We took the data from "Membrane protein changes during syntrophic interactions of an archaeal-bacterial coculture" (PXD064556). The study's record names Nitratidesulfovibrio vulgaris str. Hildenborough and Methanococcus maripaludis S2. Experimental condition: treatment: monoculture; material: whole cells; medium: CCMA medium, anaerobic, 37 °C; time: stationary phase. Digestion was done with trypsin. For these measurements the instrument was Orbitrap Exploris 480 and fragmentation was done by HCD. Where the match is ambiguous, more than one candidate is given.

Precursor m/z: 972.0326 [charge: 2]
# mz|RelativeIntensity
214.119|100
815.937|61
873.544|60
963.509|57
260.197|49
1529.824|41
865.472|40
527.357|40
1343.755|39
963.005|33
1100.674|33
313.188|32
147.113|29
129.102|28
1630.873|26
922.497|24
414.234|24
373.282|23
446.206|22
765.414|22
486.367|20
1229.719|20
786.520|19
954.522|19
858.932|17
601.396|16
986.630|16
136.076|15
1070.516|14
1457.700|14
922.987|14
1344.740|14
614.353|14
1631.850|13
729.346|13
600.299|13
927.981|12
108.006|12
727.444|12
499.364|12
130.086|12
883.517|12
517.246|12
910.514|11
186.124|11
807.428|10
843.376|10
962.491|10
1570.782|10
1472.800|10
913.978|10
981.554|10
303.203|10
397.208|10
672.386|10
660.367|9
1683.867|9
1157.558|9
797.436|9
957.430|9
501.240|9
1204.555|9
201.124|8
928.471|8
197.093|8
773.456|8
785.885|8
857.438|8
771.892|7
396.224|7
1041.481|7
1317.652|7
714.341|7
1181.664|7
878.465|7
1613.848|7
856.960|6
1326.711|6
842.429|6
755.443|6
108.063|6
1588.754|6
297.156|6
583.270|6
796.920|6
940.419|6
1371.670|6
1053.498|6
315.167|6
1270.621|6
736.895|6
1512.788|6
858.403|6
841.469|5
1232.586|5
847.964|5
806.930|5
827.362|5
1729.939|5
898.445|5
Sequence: VNVTGENENISGKDIILK
Probability: 99%
Mods: none; Precursor error: +7.0 ppm; Share of listed intensity explained: 71%; Backbone bonds with an ion: 16 of 17; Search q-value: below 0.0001; From protein: 3-isopropylmalate dehydratase large subunit (leuC, Q6LX72)
Annotation:
129.102: y1-H2O
130.086: y1-NH3
147.113: y1
186.124: a2
197.093: b2-NH3
201.124: int(VT)
214.119: b2
260.197: y2
297.156: int(NVT-H2O)
313.188: b3
315.167: int(NVT)
373.282: y3
396.224: b4-H2O
397.208: b4-NH3
414.234: b4
486.367: y4
583.270: b6-NH3
600.299: b6
601.396: y5
672.386: y12++
714.341: b7
729.346: b14++
736.895: y13++
765.414: y14++
785.885: b15++
786.520: y7
806.930: y15-H2O++
807.428: y15-NH3++
815.937: y15++
842.429: b16++
843.376: b8
856.960: y16-NH3++
865.472: y16++
873.544: y8
913.978: y17-NH3++
922.497: y17++
957.430: b9
963.005: prec-H2O++
963.509: prec-NH3++
986.630: y9
1053.498: b10-NH3
1070.516: b10
1100.674: y10
1157.558: b11
1229.719: y11
1326.711: y12-NH3
1343.755: y12
1457.700: b14
1472.800: y13
1512.788: y14-NH3
1529.824: y14
1570.782: b15
1613.848: y15-NH3
1630.873: y15
1683.867: b16
1729.939: y16